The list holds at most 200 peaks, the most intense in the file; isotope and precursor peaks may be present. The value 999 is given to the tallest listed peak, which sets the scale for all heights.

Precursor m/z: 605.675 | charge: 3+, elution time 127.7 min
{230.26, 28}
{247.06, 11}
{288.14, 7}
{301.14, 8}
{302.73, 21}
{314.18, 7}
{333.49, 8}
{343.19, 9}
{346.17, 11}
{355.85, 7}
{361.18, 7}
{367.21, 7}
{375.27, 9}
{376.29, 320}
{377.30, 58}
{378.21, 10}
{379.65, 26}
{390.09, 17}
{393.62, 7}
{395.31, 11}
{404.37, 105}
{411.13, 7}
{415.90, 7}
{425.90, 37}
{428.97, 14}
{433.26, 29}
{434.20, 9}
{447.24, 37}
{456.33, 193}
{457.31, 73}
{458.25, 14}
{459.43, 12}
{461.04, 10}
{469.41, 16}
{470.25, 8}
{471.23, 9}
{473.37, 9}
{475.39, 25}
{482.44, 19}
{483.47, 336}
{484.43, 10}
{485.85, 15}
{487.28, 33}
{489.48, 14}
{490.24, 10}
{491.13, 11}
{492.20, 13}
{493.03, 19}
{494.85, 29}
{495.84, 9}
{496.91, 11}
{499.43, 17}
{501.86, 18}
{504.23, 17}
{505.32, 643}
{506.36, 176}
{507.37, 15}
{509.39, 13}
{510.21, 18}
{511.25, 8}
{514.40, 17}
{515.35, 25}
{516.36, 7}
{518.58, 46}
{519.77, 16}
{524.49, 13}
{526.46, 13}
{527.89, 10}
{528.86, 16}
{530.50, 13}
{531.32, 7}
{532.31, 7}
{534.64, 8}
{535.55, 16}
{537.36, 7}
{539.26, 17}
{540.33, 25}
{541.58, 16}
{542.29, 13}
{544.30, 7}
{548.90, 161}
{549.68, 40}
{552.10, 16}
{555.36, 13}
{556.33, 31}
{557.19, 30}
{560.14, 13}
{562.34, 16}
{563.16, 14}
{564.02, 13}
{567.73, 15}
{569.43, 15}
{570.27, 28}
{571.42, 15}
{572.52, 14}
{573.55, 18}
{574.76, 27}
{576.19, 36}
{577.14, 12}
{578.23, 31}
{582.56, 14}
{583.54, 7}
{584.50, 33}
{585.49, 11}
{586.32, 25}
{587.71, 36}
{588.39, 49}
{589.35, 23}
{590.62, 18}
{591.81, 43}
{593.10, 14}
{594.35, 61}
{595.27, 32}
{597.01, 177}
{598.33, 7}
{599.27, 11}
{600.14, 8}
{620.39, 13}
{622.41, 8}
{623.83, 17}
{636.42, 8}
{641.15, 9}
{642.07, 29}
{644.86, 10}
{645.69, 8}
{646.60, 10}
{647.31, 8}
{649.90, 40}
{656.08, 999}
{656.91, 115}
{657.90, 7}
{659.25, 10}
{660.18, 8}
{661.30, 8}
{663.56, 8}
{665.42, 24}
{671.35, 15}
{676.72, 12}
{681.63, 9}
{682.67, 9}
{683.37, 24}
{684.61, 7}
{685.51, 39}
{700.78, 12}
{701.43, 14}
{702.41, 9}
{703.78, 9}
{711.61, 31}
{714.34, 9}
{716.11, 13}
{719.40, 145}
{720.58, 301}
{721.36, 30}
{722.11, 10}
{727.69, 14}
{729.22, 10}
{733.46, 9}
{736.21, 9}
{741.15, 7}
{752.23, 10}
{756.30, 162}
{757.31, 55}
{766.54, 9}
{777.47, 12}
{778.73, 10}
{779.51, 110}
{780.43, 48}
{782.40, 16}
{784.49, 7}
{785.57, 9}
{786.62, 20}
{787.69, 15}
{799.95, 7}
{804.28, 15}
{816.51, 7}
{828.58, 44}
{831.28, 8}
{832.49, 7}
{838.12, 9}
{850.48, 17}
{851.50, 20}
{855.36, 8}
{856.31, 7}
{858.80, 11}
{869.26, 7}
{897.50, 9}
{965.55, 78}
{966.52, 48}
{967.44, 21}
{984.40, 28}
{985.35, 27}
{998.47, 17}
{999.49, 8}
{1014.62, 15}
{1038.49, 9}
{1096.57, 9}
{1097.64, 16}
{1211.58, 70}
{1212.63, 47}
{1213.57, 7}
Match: (+229.16)-LLPPEWMDVEK(+229.16)
ID confidence: confident, 99%
PTMs: a TMT 6/10/11-plex tag on the N-terminus and a TMT 6/10/11-plex tag on K11; Calculated mass: 1814.0054 Da; Matched intensity: 54%; Backbone bonds with an ion: 7 of 10; Taxon: Homo sapiens; Neutral mass: 1814.003 Da; Stretches of unproven order: L1-L2, P3-E5
Labelled peaks:
ion	m/z
y1	376.29
y2	505.32
y3^2	302.73
y4	719.40
y5^2	425.90
b2	456.33
b5	779.51
b6	965.55
b6^2	483.47
b7^2	548.90
b8	1211.58
b9^2	656.08
b10^2	720.58
y2-H2O	487.28
y3-H2O	586.32
y1 13C	377.30
b2 13C	457.31
y2 13C	506.36
b5 13C	780.43
b6 13C	966.52
b8 13C	1212.63

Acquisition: The sample under study is from Homo sapiens. Proteolysis was carried out with trypsin. The instrument was Orbitrap Fusion Lumos, and the fragmentation method was CID. Fragment masses are of low resolution, good to about 0.5 m/z.